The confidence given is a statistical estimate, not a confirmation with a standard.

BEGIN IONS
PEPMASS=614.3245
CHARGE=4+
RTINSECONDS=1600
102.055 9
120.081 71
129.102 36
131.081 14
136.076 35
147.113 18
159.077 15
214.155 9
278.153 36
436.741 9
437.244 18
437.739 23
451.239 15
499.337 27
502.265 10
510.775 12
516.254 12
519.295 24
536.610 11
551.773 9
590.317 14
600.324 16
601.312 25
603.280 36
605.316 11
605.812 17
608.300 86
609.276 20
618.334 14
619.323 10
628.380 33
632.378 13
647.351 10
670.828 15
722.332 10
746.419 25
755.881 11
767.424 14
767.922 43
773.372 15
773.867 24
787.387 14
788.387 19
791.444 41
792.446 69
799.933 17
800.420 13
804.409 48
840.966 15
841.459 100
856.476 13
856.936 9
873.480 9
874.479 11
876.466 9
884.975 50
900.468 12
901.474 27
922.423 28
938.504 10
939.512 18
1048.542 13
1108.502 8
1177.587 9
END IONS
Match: KAVGYINTPGIYSSEQVEGWKK (confidence 0.99)
PTMs: none; Monoisotopic mass: 2453.2591 Da; Mass error: +4.0 ppm; Cleavages seen: 11 of 21; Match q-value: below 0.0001; Species: Cellulophaga lytica
Peaks accounted for: y1 147.113, y5 647.351, y7 874.479, y7++ 437.739, y8++ 502.265, y10 1177.587, y11++ 670.828, y13++ 755.881, y14++ 804.409, y14+++ 536.610, y16+++ 608.300, b5 519.295, b6 632.378, b7 746.419, y1-H2O 129.102, y7-H2O 856.476, immonium E 102.055, immonium Y 136.076
Probably co-isolated: ASFNRPNLFYEVRPK (3+), giving b2 159.077, y4 499.337, y5 628.380, b7 787.387, y6 791.444, b8 900.468, y7 938.504

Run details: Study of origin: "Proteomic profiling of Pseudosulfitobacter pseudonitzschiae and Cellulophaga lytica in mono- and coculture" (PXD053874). Species in the dataset: Cellulophaga lytica and Pseudosulfitobacter pseudonitzschiae. Conditions of this sample: material: cells from agar colonies; medium: RMAR agar (1.2% agar). The peptides come from proteins digested with trypsin. The instrument in this experiment was Orbitrap Exploris 480; ions were fragmented by HCD.